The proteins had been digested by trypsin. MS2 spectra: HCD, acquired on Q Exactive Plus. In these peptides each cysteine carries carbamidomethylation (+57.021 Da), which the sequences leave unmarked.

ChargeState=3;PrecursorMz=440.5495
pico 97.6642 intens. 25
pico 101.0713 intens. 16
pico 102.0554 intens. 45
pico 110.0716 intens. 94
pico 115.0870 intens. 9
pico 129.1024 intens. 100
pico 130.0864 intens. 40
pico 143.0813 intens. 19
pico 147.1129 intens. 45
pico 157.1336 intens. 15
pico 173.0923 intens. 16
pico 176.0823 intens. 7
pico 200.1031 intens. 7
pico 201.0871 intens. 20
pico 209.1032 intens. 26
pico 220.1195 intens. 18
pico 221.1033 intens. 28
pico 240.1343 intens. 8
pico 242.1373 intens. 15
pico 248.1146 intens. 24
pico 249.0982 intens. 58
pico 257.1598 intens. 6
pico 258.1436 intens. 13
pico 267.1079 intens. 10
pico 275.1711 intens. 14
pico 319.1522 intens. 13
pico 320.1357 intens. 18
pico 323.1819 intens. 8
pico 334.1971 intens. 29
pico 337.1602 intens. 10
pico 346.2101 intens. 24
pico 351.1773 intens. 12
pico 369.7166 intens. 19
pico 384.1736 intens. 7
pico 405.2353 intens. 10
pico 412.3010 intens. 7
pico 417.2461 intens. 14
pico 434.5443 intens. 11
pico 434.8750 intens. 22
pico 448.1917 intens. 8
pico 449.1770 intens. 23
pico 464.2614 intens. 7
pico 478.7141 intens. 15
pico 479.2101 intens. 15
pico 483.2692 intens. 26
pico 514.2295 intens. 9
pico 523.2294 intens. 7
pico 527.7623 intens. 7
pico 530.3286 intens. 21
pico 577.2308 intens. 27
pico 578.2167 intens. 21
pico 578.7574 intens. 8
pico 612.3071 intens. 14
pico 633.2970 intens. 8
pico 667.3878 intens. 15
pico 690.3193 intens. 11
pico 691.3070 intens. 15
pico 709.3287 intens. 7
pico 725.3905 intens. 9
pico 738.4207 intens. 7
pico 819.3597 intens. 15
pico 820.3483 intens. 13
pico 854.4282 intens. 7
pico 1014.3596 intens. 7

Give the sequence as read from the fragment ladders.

The 3+ precursor ion, m/z 440.5495, has neutral mass 1318.627 Da.

y series from the C-terminal end, starting value H2O + H+ (19.018):
y1 147.1129: +128.0951 = K
y2 275.1711: +128.0582 = Q
y3 346.2101: +71.0390 = A
y4 483.2692: +137.0591 = H
y5 612.3071: +129.0379 = E
y6 725.3905: +113.0834 = L/I
y7 854.4282: +129.0377 = E
From: last y ion; to: whole peptide (MH+); difference: 465.21 = residues not identified by this step

So far the sequence reads <gap 465.21>ELEHAQK, with masses in place of the unread parts. L = Leu or Ile.

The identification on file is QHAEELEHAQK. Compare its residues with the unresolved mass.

- QHAE: calculated 465.197, observed 465.21
Peptide mass: 1318.627 Da (calculated).

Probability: 99%
Fragment matches:
147.1129 y1
275.1711 y2
346.2101 y3
483.2692 y4
242.1373 y4 2+
612.3071 y5
725.3905 y6
854.4282 y7
527.7623 y9 2+
337.1602 b3
523.2294 b9 2+
129.1024 y1-H2O
130.0864 y1-NH3
257.1598 y2-H2O
258.1436 y2-NH3
248.1146 b2-H2O
249.0982 b2-NH3
319.1522 b3-H2O
320.1357 b3-NH3
448.1917 b4-H2O
449.1770 b4-NH3
577.2308 b5-H2O
578.2167 b5-NH3
690.3193 b6-H2O
691.3070 b6-NH3
819.3597 b7-H2O
820.3483 b7-NH3
478.7141 b8-H2O 2+
479.2101 b8-NH3 2+
514.2295 b9-H2O 2+
578.7574 b10-NH3 2+
101.0713 a1
434.5443 precursor-H2O 3+
434.8750 precursor-NH3 3+
173.0923 AE-CO internal
200.1031 AQ internal
201.0871 AE internal
209.1032 HA internal
267.1079 EH internal
102.0554 immonium E
110.0716 immonium H